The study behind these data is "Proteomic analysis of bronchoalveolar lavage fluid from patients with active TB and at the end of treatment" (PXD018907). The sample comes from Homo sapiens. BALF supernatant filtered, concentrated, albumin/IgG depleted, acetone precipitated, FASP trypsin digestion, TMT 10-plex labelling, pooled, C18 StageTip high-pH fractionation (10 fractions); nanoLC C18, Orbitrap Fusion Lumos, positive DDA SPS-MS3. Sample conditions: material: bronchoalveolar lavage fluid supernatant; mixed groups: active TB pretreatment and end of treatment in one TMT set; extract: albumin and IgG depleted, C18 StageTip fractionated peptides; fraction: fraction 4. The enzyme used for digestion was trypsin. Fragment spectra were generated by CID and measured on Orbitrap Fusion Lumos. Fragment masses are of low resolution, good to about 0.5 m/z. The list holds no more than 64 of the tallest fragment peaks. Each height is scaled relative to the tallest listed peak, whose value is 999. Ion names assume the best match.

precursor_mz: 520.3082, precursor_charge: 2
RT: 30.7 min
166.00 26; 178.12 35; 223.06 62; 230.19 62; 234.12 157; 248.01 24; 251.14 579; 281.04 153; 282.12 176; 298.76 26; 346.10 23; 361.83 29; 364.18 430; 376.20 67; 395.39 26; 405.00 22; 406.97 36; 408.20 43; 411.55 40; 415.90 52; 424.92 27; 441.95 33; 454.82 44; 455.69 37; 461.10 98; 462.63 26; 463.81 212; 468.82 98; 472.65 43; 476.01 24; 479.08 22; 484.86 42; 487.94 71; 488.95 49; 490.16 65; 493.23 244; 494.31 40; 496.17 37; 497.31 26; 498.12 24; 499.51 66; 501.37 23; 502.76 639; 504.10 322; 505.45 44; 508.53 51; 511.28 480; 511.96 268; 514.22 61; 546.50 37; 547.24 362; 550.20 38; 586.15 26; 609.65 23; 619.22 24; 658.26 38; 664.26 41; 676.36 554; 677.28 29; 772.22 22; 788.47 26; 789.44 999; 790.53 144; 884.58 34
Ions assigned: y1 at 376.20, y3 at 547.24, y4 at 676.36, y5 at 789.44, y6^2 at 463.81, b2 at 251.14, b3 at 364.18, b4 at 493.23, b5 at 550.20, b6 at 664.26, y4-H2O at 658.26, b2-NH3 at 234.12, b3-H2O at 346.10, a2 at 223.06, p-H2O^2 at 511.28, b4 M+1 at 494.31, y4 M+1 at 677.28, y5 M+1 at 790.53
Suggested sequence: LHLEGNK[TMT6plex]
Confidence in the match: 0.99
Modifications: a TMT 6/10/11-plex tag on K7; Calculated monoisotopic mass: 1038.6025 Da; Explained intensity: 59%; Backbone bonds with an ion: 6 of 6; Protein match: Leucine-rich alpha-2-glycoprotein (LRG1, P02750); Organism: Homo sapiens